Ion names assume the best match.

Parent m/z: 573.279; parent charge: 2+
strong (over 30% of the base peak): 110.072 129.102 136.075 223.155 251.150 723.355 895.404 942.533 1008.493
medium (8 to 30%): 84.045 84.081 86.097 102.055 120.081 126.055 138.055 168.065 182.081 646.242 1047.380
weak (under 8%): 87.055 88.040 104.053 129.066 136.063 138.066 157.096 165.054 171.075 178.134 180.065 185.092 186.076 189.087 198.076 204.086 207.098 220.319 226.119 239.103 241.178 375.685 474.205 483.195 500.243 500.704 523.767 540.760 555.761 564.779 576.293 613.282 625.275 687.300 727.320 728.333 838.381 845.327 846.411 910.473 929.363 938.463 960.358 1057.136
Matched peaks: 182.08 (y1 +Y) | 576.29 (y4 +HRT) | 723.36 (y5 +F) | 838.38 (y6 +D) | 895.40 (y7 +G) | 1008.49 (y8 +L) | 251.15 (b2 +HL) | 846.41 (b7-NH3) | 223.16 (a2) | 86.10 (imm. L/I) | 88.04 (imm. D) | 110.07 (imm. H) | 120.08 (imm. F) | 136.08 (imm. Y)
Rank 1: HLGDFHRTY (confident, 99%)
Modified residues: none
Source protein: Proteasome inhibitor PI31 subunit (PSMF1, Q92530)
Measured neutral mass: 1144.543 Da
Residues whose order the peaks leave open: H6-T8

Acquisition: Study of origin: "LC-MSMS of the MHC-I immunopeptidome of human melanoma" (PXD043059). The sample originates from Homo sapiens. Sample conditions: extract: MHC class I immunoprecipitated peptides. No protease step here; the peptides were measured undigested. Which instrument? orbitrap.